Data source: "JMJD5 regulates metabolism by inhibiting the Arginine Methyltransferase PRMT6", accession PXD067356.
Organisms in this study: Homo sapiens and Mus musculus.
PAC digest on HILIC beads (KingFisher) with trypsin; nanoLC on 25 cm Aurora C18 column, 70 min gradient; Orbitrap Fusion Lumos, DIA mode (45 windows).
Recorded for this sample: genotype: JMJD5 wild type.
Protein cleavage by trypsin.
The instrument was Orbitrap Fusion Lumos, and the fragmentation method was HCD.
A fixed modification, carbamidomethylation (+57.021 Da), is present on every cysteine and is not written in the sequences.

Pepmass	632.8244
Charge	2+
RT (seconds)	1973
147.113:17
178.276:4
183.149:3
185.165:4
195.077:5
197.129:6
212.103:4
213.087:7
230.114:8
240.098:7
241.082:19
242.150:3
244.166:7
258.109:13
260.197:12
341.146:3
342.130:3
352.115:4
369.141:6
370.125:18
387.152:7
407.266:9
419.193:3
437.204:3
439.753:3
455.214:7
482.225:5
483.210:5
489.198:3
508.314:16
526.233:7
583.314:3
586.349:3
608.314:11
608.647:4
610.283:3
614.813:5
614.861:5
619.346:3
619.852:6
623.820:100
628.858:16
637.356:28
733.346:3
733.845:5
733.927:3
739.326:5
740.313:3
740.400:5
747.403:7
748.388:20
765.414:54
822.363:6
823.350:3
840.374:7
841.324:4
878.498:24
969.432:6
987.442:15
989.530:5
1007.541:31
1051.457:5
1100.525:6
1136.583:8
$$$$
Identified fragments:
y1 +K: 147.11
y2 +I: 260.20
y3 +F: 407.27
y4 +T: 508.31
y5 +E: 637.36
y6 +Q: 765.41
y7 +I: 878.50
y7(2+): 439.75
y8 +E: 1007.54
y9 +E: 1136.58
b2 +QE: 258.11
b3 +E: 387.15
y5-18: 619.35
y6-18: 747.40
y6-17: 748.39
y8-18: 989.53
b2-18: 240.10
b2-17: 241.08
b3-18: 369.14
b3-17: 370.13
b4-18: 482.23
b4-17: 483.21
b5-18: 610.28
b6-18: 739.33
b6-17: 740.31
b7-18: 840.37
b8-18: 987.44
b9-18: 1100.53
a2: 230.11
p-18(2+): 623.82
internal IQ: 242.15
Assignment: QEEIQETFIK
Certainty: secure
Modified residues: none | Calculated mass: 1263.6347 Da | Share of listed intensity explained: 74% | Cleavages seen: 9 of 9 | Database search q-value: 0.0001 | Residues whose order the peaks leave open: none